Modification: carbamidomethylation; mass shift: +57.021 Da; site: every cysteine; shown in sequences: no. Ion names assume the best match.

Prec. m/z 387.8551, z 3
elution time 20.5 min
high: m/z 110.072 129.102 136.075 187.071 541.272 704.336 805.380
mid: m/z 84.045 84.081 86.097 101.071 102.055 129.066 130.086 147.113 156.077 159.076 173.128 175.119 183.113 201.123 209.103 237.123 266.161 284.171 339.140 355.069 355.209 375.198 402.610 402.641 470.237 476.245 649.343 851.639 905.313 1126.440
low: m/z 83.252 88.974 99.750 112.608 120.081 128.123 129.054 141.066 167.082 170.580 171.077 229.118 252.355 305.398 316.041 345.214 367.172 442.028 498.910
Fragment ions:
- 147.113: y1 +K
- 284.171: y2 +H
- 355.209: y3 +A
- 470.237: y4 +D
- 541.272: y5 +A
- 704.336: y6 +Y
- 805.380: y7 +T
- 129.066: b2 +AG
- 129.102: y1-H2O
- 130.086: y1-NH3
- 266.161: y2-H2O
- 101.071: a2
- 159.076: int(GE-CO)
- 173.128: int(VT-CO)
- 183.113: int(VT-H2O)
- 187.071: int(GE)
- 201.123: int(VT)
- 209.103: int(AH)
- 229.118: int(EV)
- 84.045: E-H2O immonium
- 84.081: K-NH3 immonium
- 102.055: E immonium
- 110.072: H immonium
- 136.075: Y immonium
Match: AGEVTYADAHK [secure, 99%]
PTMs: none
Chemical formula: C50H76N14O18
Mass error: -2.3 ppm
Matched intensity: 68%
Bond coverage: 8 of 10

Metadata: Species: Schistosoma mansoni. Conditions of this sample: material: esophageal fragment of adult worm; time: adult, 45 days after mouse infection. The enzyme used for digestion was trypsin. Analysis was carried out on Q Exactive HF.